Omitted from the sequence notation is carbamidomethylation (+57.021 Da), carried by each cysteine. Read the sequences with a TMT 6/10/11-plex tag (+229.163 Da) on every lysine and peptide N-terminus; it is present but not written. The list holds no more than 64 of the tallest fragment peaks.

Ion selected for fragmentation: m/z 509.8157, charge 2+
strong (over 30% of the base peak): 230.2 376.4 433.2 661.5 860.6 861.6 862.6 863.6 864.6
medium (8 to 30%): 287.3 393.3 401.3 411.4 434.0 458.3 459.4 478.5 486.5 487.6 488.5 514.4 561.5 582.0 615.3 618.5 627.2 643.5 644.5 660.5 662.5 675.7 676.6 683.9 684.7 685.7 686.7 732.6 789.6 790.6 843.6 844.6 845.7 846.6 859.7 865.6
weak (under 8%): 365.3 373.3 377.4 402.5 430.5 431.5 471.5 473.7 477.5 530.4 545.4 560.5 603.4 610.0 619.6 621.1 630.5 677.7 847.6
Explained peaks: b1 287.3, y3 401.3, y3 M+1 402.5, b4 618.5, b4 M+1 619.6, y6 732.6, b6 844.6
Proposed sequence: GFPSLLR
Conf.: very likely
Other contenders: none found
Modified residues: only the fixed ones; Theoretical neutral mass: 1017.6174 Da; Backbone bonds with an ion: 3 of 6; Source protein: Tripartite motif-containing protein 29 (Trim29, Q8R2Q0); Observed mass: 1017.617 Da; Order not fixed by the main ion series: F2-S4

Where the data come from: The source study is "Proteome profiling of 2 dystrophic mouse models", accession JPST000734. The sample derives from Mus musculus. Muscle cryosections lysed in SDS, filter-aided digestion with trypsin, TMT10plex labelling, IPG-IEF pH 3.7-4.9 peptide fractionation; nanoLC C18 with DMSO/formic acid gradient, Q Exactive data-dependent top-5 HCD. Digestion: trypsin. Precursors were fragmented using CID; instrument: Q Exactive. Fragment m/z values are accurate only to about 0.5.